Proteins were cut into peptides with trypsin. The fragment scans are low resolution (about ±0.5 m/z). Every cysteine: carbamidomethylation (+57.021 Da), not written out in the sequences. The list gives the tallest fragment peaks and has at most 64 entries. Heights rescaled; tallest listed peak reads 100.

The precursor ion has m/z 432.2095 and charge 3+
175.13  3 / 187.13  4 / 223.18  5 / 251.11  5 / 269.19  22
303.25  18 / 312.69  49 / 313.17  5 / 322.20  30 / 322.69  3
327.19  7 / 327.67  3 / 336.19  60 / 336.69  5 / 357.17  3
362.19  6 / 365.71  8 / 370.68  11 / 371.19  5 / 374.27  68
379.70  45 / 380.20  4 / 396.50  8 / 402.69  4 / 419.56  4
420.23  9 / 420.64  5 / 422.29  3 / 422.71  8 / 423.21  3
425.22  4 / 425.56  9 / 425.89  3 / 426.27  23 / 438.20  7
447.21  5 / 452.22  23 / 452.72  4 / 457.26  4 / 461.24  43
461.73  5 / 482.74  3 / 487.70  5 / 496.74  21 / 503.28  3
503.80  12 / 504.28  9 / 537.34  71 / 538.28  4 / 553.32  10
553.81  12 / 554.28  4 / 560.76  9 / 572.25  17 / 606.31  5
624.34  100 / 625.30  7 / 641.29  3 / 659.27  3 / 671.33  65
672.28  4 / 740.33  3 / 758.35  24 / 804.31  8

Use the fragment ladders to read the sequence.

Precursor at m/z 432.2095 and 3+, hence neutral mass 1293.607 Da.

We read the y series from the C-terminus, starting from water plus a proton (19.018):
y1 175.13: +156.11 = R
y2 303.25: +128.12 = K/Q
y3 374.27: +71.02 = A
y4 537.34: +163.07 = Y
y5 624.34: +87.00 = S
The whole peptide (MH+) lies 670.27 above the last y ion, matching a gap, left open

b ions read from the N-terminal end; the starting point is a proton (1.007):
b 457.26: +456.25 = a gap, left open
b 572.25: +114.99 = D
b 671.33: +99.08 = V
b 758.35: +87.02 = S

These steps get as far as (456.25 Da)DVSYA(K/Q)R, leaving the gaps open.

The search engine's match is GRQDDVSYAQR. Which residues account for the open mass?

456.25 Da is GRQD, whose residues add up to 456.208.
The whole peptide comes to 1293.606 Da, against 1293.607 measured.

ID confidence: 99%
What each peak is:
175.13	y(1)
303.25	y(2)
374.27	y(3)
537.34	y(4)
269.19	y(4)++
624.34	y(5)
312.69	y(5)++
362.19	y(6)++
457.26	b(4)
572.25	b(5)
671.33	b(6)
336.19	b(6)++
758.35	b(7)
379.70	b(7)++
461.24	b(8)++
496.74	b(9)++
560.76	b(10)++
357.17	y(3)-NH3
740.33	b(7)-H2O
370.68	b(7)-H2O++
452.22	b(8)-H2O++
426.27	p-H2O+++
538.28	y(4) M+1
625.30	y(5) M+1
672.28	b(6) M+1